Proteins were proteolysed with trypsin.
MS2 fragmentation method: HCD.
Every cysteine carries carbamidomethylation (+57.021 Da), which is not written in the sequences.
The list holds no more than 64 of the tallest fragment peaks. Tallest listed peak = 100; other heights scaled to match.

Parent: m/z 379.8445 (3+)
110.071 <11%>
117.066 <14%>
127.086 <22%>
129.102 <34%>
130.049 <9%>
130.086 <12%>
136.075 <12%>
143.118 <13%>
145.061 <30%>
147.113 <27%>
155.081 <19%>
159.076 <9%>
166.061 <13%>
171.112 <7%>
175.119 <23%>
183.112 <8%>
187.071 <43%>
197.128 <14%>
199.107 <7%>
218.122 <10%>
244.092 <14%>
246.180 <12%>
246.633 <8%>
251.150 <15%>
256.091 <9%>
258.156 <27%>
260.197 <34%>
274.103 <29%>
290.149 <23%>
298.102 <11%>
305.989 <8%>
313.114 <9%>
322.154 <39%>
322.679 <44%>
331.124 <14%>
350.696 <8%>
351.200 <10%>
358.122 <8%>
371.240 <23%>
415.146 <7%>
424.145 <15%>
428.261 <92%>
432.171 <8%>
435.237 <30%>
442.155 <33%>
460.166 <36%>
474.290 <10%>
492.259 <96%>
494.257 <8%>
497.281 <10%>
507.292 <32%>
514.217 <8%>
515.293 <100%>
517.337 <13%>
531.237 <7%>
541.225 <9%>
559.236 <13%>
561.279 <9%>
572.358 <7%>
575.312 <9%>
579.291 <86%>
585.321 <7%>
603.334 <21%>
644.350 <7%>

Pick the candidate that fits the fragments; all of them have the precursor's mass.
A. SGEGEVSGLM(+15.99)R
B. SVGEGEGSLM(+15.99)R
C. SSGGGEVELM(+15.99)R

Answer: A
b and y ions that find a matching peak: 13 for A, 7 for B and 4 for C.

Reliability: 99%
What each peak is: 175.119 = y1; 322.154 = y2; 435.237 = y3; 218.122 = y3++; 492.259 = y4; 246.633 = y4++; 579.291 = y5; 290.149 = y5++; 145.061 = b2; 274.103 = b3; 331.124 = b4; 460.166 = b5; 559.236 = b6; 258.156 = y2-CH4SO; 371.240 = y3-CH4SO; 428.261 = y4-CH4SO; 515.293 = y5-CH4SO; 561.279 = y5-H2O; 256.091 = b3-H2O; 313.114 = b4-H2O; 442.155 = b5-H2O; 541.225 = b6-H2O; 117.066 = a2; 432.171 = a5; 531.237 = a6; 244.092 = int. GEG